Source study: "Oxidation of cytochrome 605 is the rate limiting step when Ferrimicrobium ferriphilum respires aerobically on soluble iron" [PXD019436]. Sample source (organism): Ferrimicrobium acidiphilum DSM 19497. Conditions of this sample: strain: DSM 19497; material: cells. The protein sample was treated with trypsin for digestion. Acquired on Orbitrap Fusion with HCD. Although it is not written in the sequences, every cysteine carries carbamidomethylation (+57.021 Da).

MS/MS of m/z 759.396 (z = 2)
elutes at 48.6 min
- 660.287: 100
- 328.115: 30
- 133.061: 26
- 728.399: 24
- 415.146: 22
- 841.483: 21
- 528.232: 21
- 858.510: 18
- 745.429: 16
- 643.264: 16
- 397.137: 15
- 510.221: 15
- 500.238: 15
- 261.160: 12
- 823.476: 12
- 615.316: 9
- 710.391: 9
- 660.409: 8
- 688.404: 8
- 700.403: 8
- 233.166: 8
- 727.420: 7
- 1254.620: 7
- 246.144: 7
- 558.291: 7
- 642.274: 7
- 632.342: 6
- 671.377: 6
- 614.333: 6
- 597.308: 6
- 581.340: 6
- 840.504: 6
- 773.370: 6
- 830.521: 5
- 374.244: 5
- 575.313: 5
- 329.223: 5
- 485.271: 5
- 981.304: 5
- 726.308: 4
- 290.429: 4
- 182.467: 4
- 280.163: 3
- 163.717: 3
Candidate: FLLSNLGLPDDSLN, 99%
PTMs: none; Elemental formula: C68H108N16O23; Share of listed intensity explained: 72%; Bonds covered: 8 of 13; From protein: Prolyl tripeptidyl peptidase (ptpA2, A0A0D8FVB9); Residues: 684-697; Measured neutral mass: 1516.777 Da; Residues the ladder does not order: F1-L2, S4-N5, P9-S12
What each peak is:
y1 133.06
y2 246.14
y6 660.29
y7 773.37
b2 261.16
b3 374.24
b5 575.31
b6 688.40
b7 745.43
b8 858.51
y6-H2O 642.27
y6-NH3 643.26
b5-NH3 558.29
b6-NH3 671.38
b7-H2O 727.42
b7-NH3 728.40
b8-H2O 840.50
b8-NH3 841.48
a2 233.17
a6 660.41
internal-PDD 328.12
internal-PDDS 415.15
internal-PDDSL 528.23